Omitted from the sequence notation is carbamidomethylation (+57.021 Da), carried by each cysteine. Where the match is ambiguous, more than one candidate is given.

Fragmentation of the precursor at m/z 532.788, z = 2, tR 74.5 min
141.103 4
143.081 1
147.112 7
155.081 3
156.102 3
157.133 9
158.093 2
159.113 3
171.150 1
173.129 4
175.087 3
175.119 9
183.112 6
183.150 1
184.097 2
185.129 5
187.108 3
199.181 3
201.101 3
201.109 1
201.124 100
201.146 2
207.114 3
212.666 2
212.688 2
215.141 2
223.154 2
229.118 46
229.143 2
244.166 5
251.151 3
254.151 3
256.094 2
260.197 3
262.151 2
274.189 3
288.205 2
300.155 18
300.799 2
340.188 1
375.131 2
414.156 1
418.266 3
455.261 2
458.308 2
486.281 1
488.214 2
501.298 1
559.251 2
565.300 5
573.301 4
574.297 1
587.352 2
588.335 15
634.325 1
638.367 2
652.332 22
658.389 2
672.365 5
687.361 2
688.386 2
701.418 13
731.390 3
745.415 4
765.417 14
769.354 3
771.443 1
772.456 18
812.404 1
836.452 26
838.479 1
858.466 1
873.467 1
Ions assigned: {"147.112": "y(1)", "260.197": "y(2)", "418.266": "y(4)", "565.300": "y(5)", "652.332": "y(6)", "765.417": "y(7)", "836.452": "y(8)", "229.118": "b(2)", "300.155": "b(3)", "588.335": "y(6)-64", "634.325": "y(6)-18", "701.418": "y(7)-64", "772.456": "y(8)-64", "201.124": "a(2)", "157.133": "internal LA-28", "185.129": "internal LA", "215.141": "internal TI"}
Best hit: DLALSM(+15.99)GTIK
Match probability: 99%
PTMs: oxidation on M6
Calculated mass: 1063.5583 Da
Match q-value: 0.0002
Neutral mass: 1063.561 Da
Order not fixed by the main ion series: D1-L2, G7-T8

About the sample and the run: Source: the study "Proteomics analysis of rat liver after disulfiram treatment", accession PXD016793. The sample was sourced from Rattus norvegicus. The sample: strain: Sprague-Dawley; material: liver; treatment: disulfiram; dose: 100 mg/kg body weight; medium: standard diet; time: 12 weeks. Peptides were produced with trypsin as the protease. Instrument: Q Exactive, HCD.